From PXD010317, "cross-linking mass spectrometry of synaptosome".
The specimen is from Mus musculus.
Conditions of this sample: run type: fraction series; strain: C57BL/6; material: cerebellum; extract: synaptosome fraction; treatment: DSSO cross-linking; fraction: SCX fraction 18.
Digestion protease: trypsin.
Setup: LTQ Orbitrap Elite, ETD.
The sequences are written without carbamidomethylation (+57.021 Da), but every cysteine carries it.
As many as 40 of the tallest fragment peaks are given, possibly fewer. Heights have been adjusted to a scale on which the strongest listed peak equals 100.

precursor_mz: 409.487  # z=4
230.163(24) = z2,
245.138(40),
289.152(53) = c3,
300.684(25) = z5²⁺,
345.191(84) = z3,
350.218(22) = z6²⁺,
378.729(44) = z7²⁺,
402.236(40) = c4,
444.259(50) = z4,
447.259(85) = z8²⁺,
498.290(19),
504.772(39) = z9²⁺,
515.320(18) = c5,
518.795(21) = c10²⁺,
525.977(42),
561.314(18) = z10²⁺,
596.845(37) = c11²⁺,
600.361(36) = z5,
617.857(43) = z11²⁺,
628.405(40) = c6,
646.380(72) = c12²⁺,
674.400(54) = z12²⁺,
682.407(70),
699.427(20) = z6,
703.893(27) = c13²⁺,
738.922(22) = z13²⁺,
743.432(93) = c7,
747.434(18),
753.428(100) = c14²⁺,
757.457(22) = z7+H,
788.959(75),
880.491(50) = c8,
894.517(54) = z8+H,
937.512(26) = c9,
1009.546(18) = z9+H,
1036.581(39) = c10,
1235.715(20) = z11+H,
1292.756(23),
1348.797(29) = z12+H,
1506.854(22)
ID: AAELLLDHGVRVDVK (very strong, 99%)
Modifications: none; Bond coverage: 13 of 14; Observed mass: 1633.919 Da; Order not shown by the fragments: none